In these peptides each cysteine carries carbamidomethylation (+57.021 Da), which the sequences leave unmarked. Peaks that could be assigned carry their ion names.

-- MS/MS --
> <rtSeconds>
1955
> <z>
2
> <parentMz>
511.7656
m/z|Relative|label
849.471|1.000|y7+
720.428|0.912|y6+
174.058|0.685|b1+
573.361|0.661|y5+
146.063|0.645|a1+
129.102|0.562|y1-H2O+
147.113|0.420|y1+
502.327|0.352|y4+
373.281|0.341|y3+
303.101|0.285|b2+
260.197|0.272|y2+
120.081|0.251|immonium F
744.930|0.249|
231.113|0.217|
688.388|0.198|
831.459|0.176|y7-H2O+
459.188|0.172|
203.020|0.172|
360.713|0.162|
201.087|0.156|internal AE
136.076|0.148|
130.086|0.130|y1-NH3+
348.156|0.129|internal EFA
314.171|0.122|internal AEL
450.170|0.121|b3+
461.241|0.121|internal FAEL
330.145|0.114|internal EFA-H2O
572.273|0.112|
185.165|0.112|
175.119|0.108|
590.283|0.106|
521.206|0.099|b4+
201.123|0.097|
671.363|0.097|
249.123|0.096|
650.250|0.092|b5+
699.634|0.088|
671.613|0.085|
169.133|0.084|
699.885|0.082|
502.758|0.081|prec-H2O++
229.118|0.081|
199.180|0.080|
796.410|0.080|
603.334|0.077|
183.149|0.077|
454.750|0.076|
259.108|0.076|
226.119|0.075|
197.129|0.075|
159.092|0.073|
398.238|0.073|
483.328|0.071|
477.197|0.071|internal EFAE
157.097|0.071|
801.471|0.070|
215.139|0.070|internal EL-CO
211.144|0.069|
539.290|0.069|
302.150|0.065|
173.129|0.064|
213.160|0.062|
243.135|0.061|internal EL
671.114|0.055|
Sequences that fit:
- [+42.0106]-MEFAELIK (almost certain)
PTMs: acetylation on the N-terminus; Molecular formula: C47H75N9O14S; Precursor mass error: +1.2 ppm; Intensity explained: 67%; Cleavages seen: 7 of 7; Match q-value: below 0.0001; Taxon: Mus musculus; Neutral mass: 1021.517 Da; Residues the ladder does not order: none

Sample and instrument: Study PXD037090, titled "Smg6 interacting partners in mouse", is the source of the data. The sample material stems from Mus musculus. The sample: material: chromatoid body from testis; genotype: control (Smg6 floxed, Ngn3-Cre negative); extract: DDX4 immunoprecipitation (chromatoid body isolation). Proteins were digested with trypsin. Mass spectrometer LTQ Orbitrap Elite, fragmentation HCD.